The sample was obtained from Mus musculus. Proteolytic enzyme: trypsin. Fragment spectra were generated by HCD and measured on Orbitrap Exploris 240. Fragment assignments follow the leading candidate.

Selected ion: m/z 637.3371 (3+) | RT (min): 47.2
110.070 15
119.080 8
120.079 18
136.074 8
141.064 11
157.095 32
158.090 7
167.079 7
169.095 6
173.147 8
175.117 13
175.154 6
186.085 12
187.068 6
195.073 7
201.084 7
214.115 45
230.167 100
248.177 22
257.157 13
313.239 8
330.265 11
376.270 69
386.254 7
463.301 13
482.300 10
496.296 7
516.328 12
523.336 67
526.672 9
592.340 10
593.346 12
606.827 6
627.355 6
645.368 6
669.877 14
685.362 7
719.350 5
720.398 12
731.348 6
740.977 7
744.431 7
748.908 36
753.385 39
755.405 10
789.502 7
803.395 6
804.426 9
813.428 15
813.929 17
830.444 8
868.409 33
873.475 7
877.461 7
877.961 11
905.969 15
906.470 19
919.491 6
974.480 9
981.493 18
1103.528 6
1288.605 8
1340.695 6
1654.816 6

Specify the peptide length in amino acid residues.
Length: 14 residues.

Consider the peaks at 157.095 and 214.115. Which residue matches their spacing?
Subtraction gives 57.020, which matches the residue mass of glycine (G) (57.021).

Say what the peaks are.
F immonium (120.079), b_2 (157.095), int GGA (186.085), int EG (187.068), int AE (201.084), b_3 (214.115), intact tag (230.167), y_1 (376.270), int GTK[TMT6plex] (516.328), y_2 (523.336), int EGTK[TMT6plex] (645.368), y_7++ (669.877), y_8++ (720.398), y_9++ (748.908), y_4 (753.385), y_10-H2O++ (804.426), y_10++ (813.428), y_10++ isotope (813.929), y_5 (868.409), y_12++ (877.461), y_12++ isotope (877.961), y_13++ (905.969), y_13++ isotope (906.470), y_6 (981.493)

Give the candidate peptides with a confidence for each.
VGGAEGTK[TMT6plex]LDDDFK[TMT6plex], almost certain